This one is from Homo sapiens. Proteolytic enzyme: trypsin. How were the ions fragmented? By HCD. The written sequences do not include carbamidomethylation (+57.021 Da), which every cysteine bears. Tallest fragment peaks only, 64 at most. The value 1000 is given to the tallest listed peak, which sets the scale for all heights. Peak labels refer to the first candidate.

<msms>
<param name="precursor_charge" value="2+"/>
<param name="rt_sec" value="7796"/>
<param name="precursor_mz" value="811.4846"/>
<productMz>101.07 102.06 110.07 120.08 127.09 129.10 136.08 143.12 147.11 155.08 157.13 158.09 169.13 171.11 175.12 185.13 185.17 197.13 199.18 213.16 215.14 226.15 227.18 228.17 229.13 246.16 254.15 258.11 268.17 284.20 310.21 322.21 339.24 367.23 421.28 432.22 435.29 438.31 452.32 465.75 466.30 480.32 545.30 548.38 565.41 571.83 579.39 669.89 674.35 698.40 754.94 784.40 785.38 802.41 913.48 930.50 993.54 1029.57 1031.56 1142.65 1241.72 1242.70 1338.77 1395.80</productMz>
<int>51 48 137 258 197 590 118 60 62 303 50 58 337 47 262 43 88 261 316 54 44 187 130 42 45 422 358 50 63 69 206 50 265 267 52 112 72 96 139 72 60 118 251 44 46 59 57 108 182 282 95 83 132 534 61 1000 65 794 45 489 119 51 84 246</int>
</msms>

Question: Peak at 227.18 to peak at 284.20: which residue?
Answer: The observed gap, 57.02, agrees with the residue mass of glycine (G), 57.02.

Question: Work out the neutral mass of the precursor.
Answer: 1620.955 Da, from (m/z − 1.00728) × 2.

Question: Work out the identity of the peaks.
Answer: 175.12 y1 +R, 246.16 y2 +A, 432.22 y4 +GE, 545.30 y5 +L, 674.35 y6 +E, 802.41 y7 +Q, 930.50 y8 +K, 465.75 y8^2, 1029.57 y9 +V, 1142.65 y10 +L, 571.83 y10^2, 1241.72 y11 +V, 1338.77 y12 +P, 669.89 y12^2, 1395.80 y13 +G, 698.40 y13^2, 754.94 y14^2 +L, 227.18 b2 +LL, 284.20 b3 +G, 480.32 b5 +PV, 158.09 y1-NH3, 229.13 y2-NH3, 784.40 y7-H2O, 785.38 y7-NH3, 913.48 y8-NH3, 466.30 b9-NH3^2, 199.18 a2, 452.32 a5, 127.09 int(GP-CO), 143.12 int(LG-CO), 155.08 int(GP), 169.13 int(PV-CO), 171.11 int(LG), 185.17 int(VL-CO), 197.13 int(PV), 213.16 int(VL), 228.17 int(VK), 254.15 int(GPV), 258.11 int(QE), 268.17 int(LGP), 310.21 int(PVL), 367.23 int(LGPV), 101.07 imm. Q, 102.06 imm. E

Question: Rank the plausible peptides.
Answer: LLGPVLVKQELGEAR
How sure: 99%

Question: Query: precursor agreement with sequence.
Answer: The calculated m/z is 811.4854, so the error is -1.0 ppm.

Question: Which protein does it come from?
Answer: Prefoldin subunit 6 (PFDN6, O15212), residues 59 to 73.